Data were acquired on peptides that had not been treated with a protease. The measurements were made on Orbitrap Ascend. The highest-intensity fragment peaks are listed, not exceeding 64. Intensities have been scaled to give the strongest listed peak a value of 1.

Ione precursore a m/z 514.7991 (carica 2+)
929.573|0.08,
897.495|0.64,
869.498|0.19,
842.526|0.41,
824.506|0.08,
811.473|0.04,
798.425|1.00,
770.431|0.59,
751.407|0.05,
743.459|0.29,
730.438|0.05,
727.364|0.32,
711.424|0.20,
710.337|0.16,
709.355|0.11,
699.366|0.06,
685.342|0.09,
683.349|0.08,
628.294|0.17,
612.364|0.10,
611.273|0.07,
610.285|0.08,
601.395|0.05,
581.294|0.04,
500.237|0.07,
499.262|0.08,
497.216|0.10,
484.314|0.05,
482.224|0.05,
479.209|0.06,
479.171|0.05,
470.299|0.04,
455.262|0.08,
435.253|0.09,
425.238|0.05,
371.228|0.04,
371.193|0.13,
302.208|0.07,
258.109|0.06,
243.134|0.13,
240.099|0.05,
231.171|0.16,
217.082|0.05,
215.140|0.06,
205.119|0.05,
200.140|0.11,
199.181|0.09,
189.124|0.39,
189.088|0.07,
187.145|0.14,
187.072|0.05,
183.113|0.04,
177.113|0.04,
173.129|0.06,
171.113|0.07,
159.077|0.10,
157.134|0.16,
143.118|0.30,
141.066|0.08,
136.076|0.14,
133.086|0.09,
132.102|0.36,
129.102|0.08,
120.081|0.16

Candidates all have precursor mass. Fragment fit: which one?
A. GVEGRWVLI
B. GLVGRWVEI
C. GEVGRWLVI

Answer: C
Count the b and y ions that match: 5 for A, 3 for B and 9 for C.

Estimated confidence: very strong
Annotated peaks:
* 798.425 = b7
* 897.495 = b8
* 770.431 = a7
* 842.526 = y7
* 132.102 = y1
* 743.459 = y6
* 869.498 = a8
* 231.171 = y2
* 159.077 = a2
* 685.342 = b6
* 499.262 = b5
* 187.072 = b2